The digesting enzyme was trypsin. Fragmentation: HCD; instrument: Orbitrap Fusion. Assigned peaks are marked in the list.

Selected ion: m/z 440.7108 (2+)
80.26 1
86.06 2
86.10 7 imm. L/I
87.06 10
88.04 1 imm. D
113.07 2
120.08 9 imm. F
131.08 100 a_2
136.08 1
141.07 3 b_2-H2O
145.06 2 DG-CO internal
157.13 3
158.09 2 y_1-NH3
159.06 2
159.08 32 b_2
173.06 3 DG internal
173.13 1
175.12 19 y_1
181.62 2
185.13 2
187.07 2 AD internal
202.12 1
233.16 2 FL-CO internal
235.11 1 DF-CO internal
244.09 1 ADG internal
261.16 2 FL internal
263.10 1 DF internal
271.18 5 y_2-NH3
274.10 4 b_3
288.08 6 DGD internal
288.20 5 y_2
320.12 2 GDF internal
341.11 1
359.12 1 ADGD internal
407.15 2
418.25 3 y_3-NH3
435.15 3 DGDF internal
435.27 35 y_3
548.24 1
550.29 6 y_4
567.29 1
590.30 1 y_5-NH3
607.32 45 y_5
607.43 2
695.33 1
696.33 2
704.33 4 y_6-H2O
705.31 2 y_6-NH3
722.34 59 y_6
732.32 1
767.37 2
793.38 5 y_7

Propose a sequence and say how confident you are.
SADGDFLR
Est. probability: 0.99

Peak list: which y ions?
y1, y2, y3, y4, y5, y6 and y7.

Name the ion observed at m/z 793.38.
The peak at m/z 793.38 comes from y_7, that is, the last 7 residues (ADGDFLR), charge 1+.

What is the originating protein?
Protein disulfide-isomerase 5-4 (PDIL5-4, Q9T042), residues 63 to 70 (not unique: other genes encoding it, 5).